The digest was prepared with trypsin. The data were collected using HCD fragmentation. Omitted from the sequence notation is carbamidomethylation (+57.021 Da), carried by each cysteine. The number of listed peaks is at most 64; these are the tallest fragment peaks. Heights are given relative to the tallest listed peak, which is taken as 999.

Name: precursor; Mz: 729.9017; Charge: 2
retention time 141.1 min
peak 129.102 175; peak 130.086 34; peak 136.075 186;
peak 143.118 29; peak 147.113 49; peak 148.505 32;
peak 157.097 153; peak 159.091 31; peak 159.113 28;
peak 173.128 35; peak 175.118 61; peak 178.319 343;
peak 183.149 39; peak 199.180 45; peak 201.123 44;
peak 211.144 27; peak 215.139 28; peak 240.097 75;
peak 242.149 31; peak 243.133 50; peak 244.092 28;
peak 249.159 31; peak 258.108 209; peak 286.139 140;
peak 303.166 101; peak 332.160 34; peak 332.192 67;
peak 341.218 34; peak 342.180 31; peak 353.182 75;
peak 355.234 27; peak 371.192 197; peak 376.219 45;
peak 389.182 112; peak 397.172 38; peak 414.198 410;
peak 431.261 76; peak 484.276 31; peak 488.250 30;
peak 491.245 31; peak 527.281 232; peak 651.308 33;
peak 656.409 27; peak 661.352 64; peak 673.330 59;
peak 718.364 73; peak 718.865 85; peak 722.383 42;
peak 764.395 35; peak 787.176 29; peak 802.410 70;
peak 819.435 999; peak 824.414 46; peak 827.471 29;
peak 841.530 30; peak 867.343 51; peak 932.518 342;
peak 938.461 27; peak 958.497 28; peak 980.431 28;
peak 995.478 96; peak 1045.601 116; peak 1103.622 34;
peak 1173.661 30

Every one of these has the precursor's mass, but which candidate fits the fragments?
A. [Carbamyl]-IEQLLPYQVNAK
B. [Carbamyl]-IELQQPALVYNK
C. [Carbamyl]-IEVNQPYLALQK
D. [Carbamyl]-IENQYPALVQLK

A
Matched ions (b and y): 12 for A, 6 for B, 4 for C and 4 for D.

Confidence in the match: 90%
Ion assignments: 129.102 a1, 130.086 y1-NH3, 136.075 Imm-Y, 147.113 y1, 157.097 b1, 183.149 LP-CO internal, 201.123 y2-NH3, 211.144 LP internal, 240.097 EQ-H2O internal, 242.149 QL internal, 258.108 EQ internal, 286.139 b2, 332.192 y3, 353.182 y6-NH3(2+), 355.234 QLL internal, 371.192 EQL internal, 389.182 PYQ internal, 397.172 b3-NH3, 414.198 b3, 431.261 y4, 484.276 EQLL internal, 488.250 PYQV internal, 527.281 b4, 673.330 PYQVNA internal, 722.383 y6, 802.410 y7-NH3, 819.435 y7, 932.518 y8, 1045.601 y9, 1173.661 y10